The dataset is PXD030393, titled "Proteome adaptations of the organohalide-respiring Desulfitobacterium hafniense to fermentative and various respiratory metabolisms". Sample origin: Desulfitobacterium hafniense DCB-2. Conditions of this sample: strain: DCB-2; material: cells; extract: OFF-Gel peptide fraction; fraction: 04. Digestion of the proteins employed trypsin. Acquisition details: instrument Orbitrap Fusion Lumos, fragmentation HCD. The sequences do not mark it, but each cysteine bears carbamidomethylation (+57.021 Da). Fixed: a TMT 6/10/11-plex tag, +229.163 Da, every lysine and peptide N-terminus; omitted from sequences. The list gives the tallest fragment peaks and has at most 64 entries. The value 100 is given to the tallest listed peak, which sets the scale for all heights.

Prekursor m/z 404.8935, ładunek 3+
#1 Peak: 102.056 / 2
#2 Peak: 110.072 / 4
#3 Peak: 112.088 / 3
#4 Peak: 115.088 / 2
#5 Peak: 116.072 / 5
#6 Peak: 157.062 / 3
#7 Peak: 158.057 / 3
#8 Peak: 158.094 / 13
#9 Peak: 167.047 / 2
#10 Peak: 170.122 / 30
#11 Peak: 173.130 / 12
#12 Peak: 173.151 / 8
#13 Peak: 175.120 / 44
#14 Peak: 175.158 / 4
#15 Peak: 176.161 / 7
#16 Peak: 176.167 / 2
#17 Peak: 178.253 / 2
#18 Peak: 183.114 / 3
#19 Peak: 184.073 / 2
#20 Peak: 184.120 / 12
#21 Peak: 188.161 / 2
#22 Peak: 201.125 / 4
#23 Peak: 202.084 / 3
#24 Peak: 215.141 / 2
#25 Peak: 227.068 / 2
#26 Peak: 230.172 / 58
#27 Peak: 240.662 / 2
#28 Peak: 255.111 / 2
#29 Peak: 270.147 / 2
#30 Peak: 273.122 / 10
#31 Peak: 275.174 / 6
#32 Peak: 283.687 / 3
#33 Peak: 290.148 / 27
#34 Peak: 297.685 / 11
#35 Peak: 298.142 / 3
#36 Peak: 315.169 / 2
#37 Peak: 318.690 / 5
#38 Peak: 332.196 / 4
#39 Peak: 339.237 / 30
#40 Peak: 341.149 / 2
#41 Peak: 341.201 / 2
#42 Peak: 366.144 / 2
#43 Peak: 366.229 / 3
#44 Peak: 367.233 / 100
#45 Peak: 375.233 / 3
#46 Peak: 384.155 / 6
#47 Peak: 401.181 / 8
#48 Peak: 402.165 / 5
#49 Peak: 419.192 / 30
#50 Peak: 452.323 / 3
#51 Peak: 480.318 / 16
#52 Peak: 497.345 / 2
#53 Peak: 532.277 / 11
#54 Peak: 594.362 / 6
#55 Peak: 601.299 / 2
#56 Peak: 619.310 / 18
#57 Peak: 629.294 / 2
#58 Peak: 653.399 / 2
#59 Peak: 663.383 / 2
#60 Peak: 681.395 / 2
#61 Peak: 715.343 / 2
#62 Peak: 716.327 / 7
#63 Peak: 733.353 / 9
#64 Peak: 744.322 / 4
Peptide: HLNSLEDR [very strong]
PTMs: only the fixed ones; Precursor mass error: +10.3 ppm; Matched intensity: 79%; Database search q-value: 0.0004; Source protein: YicC family protein (Dhaf_3896, B8FSC4); Position in protein: 37-44
Marked peaks:
367.233 → b1
230.172 → cleaved tag
175.120 → y1
339.237 → a1
419.192 → y3
290.148 → y2
619.310 → y5
480.318 → b2
158.094 → y1-NH3
173.130 → int. SL-CO
184.120 → b1^2
532.277 → y4
297.685 → b3^2
273.122 → y2-NH3
733.353 → y6
401.181 → y3-H2O
716.327 → y6-NH3
594.362 → b3
402.165 → y3-NH3
201.125 → int. SL
110.072 → imm H
332.196 → b4-H2O^2
183.114 → int. SL-H2O
202.084 → int. NS
452.323 → a2
112.088 → imm R-NH3
681.395 → b4
653.399 → a4
601.299 → y5-H2O
663.383 → b4-H2O
315.169 → int. LNS
715.343 → y6-H2O
341.201 → b4^2
184.073 → int. NS-H2O
102.056 → imm E
240.662 → b2^2